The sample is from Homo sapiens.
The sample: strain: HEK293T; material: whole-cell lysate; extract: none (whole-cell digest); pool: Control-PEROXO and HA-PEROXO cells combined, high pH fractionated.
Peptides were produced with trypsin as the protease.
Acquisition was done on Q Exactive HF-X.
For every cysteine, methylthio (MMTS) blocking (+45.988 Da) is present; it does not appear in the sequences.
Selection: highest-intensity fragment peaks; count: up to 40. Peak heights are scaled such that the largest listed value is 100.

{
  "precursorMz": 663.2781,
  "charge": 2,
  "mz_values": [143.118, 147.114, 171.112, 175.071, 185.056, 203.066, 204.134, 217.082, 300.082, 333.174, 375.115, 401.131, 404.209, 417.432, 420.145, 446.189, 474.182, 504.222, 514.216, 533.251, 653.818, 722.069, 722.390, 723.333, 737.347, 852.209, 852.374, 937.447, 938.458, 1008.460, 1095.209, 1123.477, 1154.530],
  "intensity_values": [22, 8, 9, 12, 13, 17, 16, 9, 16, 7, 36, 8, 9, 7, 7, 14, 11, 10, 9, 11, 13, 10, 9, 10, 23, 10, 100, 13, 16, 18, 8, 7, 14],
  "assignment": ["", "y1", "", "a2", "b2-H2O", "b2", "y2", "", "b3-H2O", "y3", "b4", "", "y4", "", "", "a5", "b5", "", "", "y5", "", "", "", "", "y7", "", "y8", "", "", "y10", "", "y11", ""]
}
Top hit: DSDGVDGFEAEGK, very high, 99%
PTMs: none | Elemental formula: C54H80N14O25 | Explained intensity: 63% | Bond coverage: 10 of 12 | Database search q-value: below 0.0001 | From protein: Zinc finger RNA-binding protein (ZFR, Q96KR1) | Position in protein: 1053-1065 | Species: Homo sapiens | Measured neutral mass: 1324.542 Da